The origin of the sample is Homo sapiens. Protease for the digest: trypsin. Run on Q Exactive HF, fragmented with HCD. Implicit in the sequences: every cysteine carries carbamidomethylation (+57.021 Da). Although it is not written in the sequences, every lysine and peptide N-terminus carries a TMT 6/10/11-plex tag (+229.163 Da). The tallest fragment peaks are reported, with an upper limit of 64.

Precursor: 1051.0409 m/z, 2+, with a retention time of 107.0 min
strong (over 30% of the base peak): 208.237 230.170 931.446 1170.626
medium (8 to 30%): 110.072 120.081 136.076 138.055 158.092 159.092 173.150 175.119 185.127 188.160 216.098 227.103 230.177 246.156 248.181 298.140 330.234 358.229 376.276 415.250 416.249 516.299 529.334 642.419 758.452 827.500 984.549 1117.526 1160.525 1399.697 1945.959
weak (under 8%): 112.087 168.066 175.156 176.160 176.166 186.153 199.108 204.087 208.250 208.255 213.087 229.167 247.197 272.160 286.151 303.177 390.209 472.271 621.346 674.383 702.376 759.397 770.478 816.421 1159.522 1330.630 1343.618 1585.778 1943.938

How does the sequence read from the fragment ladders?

From precursor m/z 1051.0409 and charge 2+, the neutral mass comes to 2100.067 Da.

y ladder, read from the C-terminal end, beginning with water plus a proton (19.018):
y1 175.119: +156.101 = R
y2 303.177: +128.058 = Q
y3 390.209: +87.032 = S
y? 758.452: +368.243 = a stretch of undetermined residues
y? 984.549: +226.097 = maybe E + P; order not shown
y? 1170.626: +186.077 = W
y? 1399.697: +229.071 = maybe D + N; order not shown
y? 1585.778: +186.081 = W
Difference between MH+ and the last y ion: 515.30 = a stretch of undetermined residues

The b series goes from the N-terminus, and its starting value is a proton (1.007):
b1 358.229: +357.222 = Q with the terminal +229.16
b2 415.250: +57.021 = G
b3 516.299: +101.049 = T
b4 702.376: +186.077 = W
b5 759.397: +57.021 = G
b6 816.421: +57.024 = G
b7 931.446: +115.025 = D
b8 1117.526: +186.080 = W
b10 1343.618: +226.092 = maybe E + P; order not shown

Partial sequence: QGTWGGDW{226.092}{368.243}SQR.

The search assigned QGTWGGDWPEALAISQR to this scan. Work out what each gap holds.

Gap 226.092 -> PE (226.095)
Gap 368.243 -> ALAI (368.242)
Its calculated mass is 2100.059 Da, and the precursor gives 2100.067.

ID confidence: 99%
Peak assignments: 230.170 -> whole tag | 1170.626 -> y(10) | 931.446 -> b(7) | 175.119 -> y(1) | 159.092 -> immonium W | 358.229 -> b(1) | 758.452 -> y(7) | 330.234 -> a(1) | 984.549 -> y(9) | 516.299 -> b(3) | 1117.526 -> b(8) | 415.250 -> b(2) | 298.140 -> internal PEA | 158.092 -> y(1)-NH3 | 1399.697 -> y(13) | 816.421 -> b(6) | 674.383 -> a(4) | 112.087 -> immonium R-NH3 | 272.160 -> internal AIS | 286.151 -> y(2)-NH3 | 1343.618 -> b(10) | 1585.778 -> y(14) | 303.177 -> y(2) | 702.376 -> b(4) | 759.397 -> b(5) | 390.209 -> y(3)